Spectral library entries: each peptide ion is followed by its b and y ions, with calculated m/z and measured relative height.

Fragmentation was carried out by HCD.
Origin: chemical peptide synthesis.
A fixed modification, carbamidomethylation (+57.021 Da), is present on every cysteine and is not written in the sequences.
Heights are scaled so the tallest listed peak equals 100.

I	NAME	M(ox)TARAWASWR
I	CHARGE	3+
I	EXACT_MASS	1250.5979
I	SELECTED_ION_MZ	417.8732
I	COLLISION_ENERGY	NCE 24
• 175.119 : 8 y1
• 224.619 : 8 y3 2+
• 238.618 : 1 b4 2+
• 249.090 : 4 b2
• 260.137 : 4 y4 2+
• 274.136 : 1 b5 2+
• 353.177 : 7 y5 2+
• 361.198 : 13 y2
• 367.176 : 2 b6 2+
• 402.695 : 2 b7 2+
• 448.230 : 55 y3
• 466.746 : 9 y7 2+
• 476.229 : 1 b4
• 502.265 : 100 y8 2+
• 519.267 : 40 y4
• 547.266 : 5 b5
• 552.789 : 46 y9 2+
• 705.347 : 3 y5
• 733.345 : 3 b6
• 776.384 : 3 y6

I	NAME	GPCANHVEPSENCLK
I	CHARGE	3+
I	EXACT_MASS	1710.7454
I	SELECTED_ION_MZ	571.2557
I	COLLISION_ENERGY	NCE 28
• 147.113 : 54 y1
• 155.081 : 29 b2
• 315.112 : 17 b3
• 319.129 : 16 b6 2+
• 368.663 : 20 b7 2+
• 424.203 : 75 y7 2+
• 433.185 : 41 b8 2+
• 481.711 : 17 b9 2+
• 637.251 : 19 b6
• 663.313 : 21 y5
• 699.328 : 52 y12 2+
• 750.345 : 30 y6
• 779.343 : 84 y13 2+
• 847.398 : 100 y7
• 865.362 : 22 b8
• 976.440 : 19 y8

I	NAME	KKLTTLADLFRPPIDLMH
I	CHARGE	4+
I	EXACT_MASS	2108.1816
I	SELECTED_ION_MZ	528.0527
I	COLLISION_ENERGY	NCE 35
• 129.102 : 29 b2 2+
• 156.077 : 100 y1
• 257.197 : 2 b2
• 287.117 : 8 y2
• 400.201 : 5 y3
• 411.713 : 2 y7 2+
• 436.266 : 2 b8 2+
• 489.763 : 3 y8 2+
• 515.228 : 2 y4
• 563.297 : 21 y9 2+
• 572.377 : 8 b5
• 619.839 : 12 y10 2+
• 644.393 : 2 b11 2+
• 677.353 : 20 y11 2+
• 685.461 : 3 b6
• 712.871 : 23 y12 2+
• 822.418 : 6 y7

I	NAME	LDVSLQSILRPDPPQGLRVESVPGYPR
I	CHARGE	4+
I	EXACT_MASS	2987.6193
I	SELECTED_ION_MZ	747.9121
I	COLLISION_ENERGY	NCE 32
• 175.119 : 3 y1
• 229.118 : 25 b2
• 272.172 : 2 y2
• 295.158 : 1 y5 2+
• 328.187 : 4 b3
• 415.219 : 4 b4
• 528.303 : 1 b5
• 551.302 : 1 y15 3+
• 589.309 : 2 y5
• 656.361 : 1 b6
• 665.367 : 1 y12 2+
• 674.029 : 3 y18 3+
• 711.724 : 3 y19 3+
• 729.397 : 1 y13 2+
• 743.393 : 1 b7
• 749.418 : 3 y20 3+
• 775.410 : 1 y7
• 777.923 : 1 y14 2+
• 778.429 : 17 y21 3+
• 821.115 : 24 y22 3+
• 826.449 : 100 y15 2+
• 858.810 : 12 y23 3+
• 887.821 : 37 y24 3+
• 904.452 : 1 y8
• 906.492 : 1 b25 3+
• 915.510 : 2 b17 2+
• 920.843 : 16 y25 3+
• 932.489 : 2 y17 2+
• 959.186 : 11 y26 3+
• 1003.521 : 1 y9

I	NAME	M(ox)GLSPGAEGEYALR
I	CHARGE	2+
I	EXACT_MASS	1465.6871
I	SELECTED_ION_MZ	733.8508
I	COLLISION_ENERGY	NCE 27
• 175.119 : 2 y1
• 205.064 : 16 b2
• 288.203 : 2 y2
• 318.148 : 33 b3
• 359.240 : 2 y3
• 405.180 : 24 b4
• 502.233 : 1 b5
• 522.303 : 3 y4
• 531.764 : 27 y10 2+
• 559.254 : 1 b6
• 575.280 : 11 y11 2+
• 630.292 : 1 b7
• 631.822 : 1 y12 2+
• 651.346 : 1 y5
• 708.367 : 9 y6
• 759.334 : 1 b8
• 837.410 : 8 y7
• 908.447 : 4 y8
• 945.398 : 1 b10
• 965.469 : 9 y9
• 1062.521 : 100 y10
• 1108.462 : 1 b11
• 1149.553 : 44 y11
• 1179.499 : 1 b12
• 1262.638 : 2 y12
• 1292.583 : 1 b13
• 1319.659 : 2 y13

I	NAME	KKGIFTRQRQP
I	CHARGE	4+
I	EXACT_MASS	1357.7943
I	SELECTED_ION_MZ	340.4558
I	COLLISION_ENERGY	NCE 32
• 116.071 : 15 y1
• 129.102 : 16 b2 2+
• 314.219 : 5 b3
• 342.699 : 8 y5 2+
• 393.222 : 85 y6 2+
• 400.230 : 3 y3
• 466.757 : 100 y7 2+
• 480.293 : 2 b8 2+
• 523.299 : 5 y8 2+
• 528.289 : 8 y4
• 551.809 : 14 y9 2+